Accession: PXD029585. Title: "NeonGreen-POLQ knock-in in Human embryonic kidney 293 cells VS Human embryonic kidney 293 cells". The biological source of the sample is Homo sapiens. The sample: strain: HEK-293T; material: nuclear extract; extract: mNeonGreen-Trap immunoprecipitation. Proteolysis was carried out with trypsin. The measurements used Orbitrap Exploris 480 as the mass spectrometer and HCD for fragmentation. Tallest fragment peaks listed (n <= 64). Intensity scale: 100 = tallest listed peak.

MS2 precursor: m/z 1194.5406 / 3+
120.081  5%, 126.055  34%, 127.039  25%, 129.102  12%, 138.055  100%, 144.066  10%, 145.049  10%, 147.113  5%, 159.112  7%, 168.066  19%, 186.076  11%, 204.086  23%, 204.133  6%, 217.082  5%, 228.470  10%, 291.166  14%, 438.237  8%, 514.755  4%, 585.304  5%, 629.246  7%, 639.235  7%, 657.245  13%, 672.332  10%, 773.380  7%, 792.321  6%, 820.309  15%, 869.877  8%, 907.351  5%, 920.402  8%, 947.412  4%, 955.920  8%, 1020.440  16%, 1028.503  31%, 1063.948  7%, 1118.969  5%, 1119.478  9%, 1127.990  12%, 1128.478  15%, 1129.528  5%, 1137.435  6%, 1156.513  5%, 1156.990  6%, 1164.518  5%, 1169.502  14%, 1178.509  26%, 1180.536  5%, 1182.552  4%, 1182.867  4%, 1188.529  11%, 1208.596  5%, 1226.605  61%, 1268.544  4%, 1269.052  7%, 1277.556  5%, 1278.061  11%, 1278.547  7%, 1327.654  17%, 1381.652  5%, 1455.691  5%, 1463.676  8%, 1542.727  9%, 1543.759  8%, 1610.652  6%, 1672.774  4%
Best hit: SEESSHYSTEKESEKTAESQTPTPSATSFFSGK - high, 99%
Formula: C151H229N39O62; Precursor mass error: +1.0 ppm; Backbone bonds with an ion: 21 of 32; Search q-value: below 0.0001; Protein match: Double-stranded RNA-specific adenosine deaminase (ADAR, P55265); Position in protein: 581-613; Protein's organism: Homo sapiens; Measured neutral mass: 3580.600 Da; Order not shown by the fragments: S1-E2, E3-H6, T9-E10, K11-E14, P22-T23, P24-A26
Fragment assignments: 147.113 -> y(1) +K; 204.133 -> y(2) +G; 291.166 -> y(3) +S; 438.237 -> y(4) +F; 585.304 -> y(5) +F; 672.332 -> y(6) +S; 773.380 -> y(7) +T; 1028.503 -> y(10) +PSA; 514.755 -> y(10)(2+); 1226.605 -> y(12) +PT; 1327.654 -> y(13) +T; 1455.691 -> y(14) +Q; 1542.727 -> y(15) +S; 1381.652 -> y(26)(2+); 217.082 -> b(2) +SE; 657.245 -> b(6); 820.309 -> b(7) +Y; 907.351 -> b(8) +S; 1137.435 -> b(10) +TE; 1610.652 -> b(14); 869.877 -> b(15)(2+) +K; 920.402 -> b(16)(2+) +T; 955.920 -> b(17)(2+) +A; 1020.440 -> b(18)(2+) +E; 1063.948 -> b(19)(2+) +S; 1127.990 -> b(20)(2+) +Q; 1178.509 -> b(21)(2+) +T; 1277.556 -> b(23)(2+) +PT; 129.102 -> y(1)-18; 1208.596 -> y(12)-18; 639.235 -> b(6)-18; 947.412 -> b(17)-17(2+); 1118.969 -> b(20)-18(2+); 1119.478 -> b(20)-17(2+); 1169.502 -> b(21)-18(2+); 1268.544 -> b(23)-18(2+); 1269.052 -> b(23)-17(2+); 792.321 -> a(7); 1188.529 -> prec-18(3+); 120.081 -> immonium F; 1278.061 -> b(23)(2+) M+1